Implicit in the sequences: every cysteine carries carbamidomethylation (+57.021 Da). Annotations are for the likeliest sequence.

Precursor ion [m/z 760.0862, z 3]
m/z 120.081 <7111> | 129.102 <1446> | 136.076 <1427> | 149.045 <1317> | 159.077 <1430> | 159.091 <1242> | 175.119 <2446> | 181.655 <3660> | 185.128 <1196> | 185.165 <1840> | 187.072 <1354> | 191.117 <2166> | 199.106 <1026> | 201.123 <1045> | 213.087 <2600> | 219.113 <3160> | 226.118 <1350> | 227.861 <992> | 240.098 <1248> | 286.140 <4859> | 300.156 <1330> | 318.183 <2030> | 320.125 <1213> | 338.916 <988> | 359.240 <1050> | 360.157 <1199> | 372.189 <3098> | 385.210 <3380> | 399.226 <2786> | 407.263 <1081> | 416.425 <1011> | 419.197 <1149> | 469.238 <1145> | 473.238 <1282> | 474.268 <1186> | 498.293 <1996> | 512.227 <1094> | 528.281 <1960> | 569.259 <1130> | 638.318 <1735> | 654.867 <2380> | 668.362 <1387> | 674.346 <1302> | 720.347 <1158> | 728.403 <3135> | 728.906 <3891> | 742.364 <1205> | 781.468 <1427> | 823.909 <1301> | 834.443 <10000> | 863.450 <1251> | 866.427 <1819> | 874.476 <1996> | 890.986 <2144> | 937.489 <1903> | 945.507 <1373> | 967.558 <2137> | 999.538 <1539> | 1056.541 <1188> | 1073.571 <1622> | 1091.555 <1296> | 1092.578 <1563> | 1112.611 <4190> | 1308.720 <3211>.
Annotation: 120.081 is imm F, 129.102 is y1-H2O+, 159.077 is a2+, 187.072 is b2+, 286.140 is b3+, 360.157 is internal PDF, 385.210 is b4+, 473.238 is internal LPDF, 498.293 is b5+, 654.867 is y11++, 728.403 is y12++, 728.906 is y12++ M+1, 834.443 is y14++, 890.986 is y15++, 937.489 is b17-NH3++, 1112.611 is y9+, 1308.720 is y11+
Proposed sequence: DAVVLLPDFPVPDLRNELQK, probability 90%
Modifications: none
Formula: C104H168N26O31
Theoretical neutral mass: 2277.2369 Da
Mass error: -0.0 ppm
Share of listed intensity explained: 43%
Bond coverage: 8 of 19
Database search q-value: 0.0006
Residues the ladder does not order: D1-A2, P7-D8, P10-V11, P12-K20

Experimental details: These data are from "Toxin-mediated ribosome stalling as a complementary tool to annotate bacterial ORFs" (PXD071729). This sample is of Mycobacterium tuberculosis H37Rv origin. Protein cleavage by trypsin. What were the spectra measured on? Orbitrap Eclipse.